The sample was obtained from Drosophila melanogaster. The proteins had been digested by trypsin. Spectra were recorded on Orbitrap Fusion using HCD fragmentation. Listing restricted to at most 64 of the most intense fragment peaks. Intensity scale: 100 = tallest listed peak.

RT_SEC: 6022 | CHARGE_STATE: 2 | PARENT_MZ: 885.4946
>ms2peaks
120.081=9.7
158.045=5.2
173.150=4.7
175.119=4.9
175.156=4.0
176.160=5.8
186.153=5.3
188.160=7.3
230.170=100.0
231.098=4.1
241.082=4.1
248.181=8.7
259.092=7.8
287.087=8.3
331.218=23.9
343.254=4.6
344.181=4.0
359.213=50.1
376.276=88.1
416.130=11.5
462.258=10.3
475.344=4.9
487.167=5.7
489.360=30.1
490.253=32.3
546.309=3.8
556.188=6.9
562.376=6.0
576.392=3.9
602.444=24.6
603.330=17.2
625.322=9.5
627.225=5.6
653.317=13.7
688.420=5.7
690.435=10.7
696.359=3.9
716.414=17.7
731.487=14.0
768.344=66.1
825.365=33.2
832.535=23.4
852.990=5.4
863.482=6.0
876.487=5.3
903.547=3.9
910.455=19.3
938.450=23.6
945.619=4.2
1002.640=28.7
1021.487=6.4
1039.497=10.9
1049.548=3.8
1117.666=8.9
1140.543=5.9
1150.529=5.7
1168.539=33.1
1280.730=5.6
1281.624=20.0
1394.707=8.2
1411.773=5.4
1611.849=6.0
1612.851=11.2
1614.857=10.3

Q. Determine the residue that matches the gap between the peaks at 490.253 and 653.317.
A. Between the peaks lies a gap of 163.064, matching tyrosine (Y), for which the residue mass is 163.063.

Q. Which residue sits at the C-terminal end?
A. Lysine [K].

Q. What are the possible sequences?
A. (tmt)-EMYDGITELIK(tmt)
Match probability: 99%

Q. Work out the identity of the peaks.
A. tag ion = 230.170, int(TE) = 231.098, a1 = 331.218, int(ITE) = 344.181, b1 = 359.213, y1 = 376.276, a2 = 462.258, y2 = 489.360, b2 = 490.253, y3 = 602.444, a3 = 625.322, b3 = 653.317, y4 = 731.487, b4 = 768.344, b5 = 825.365, y5 = 832.535, prec-18^2+ = 876.487, a6 = 910.455, b6 = 938.450, y6 = 945.619, y7 = 1002.640, b7-18 = 1021.487, b7 = 1039.497, y8 = 1117.666, a8 = 1140.543, b8-18 = 1150.529, b8 = 1168.539, y9 = 1280.730, b9 = 1281.624, b10 = 1394.707, y10 = 1411.773

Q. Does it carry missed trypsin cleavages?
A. No site was missed.

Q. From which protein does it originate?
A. Arginine kinase 1 (Argk1, P48610), residues 341 to 351.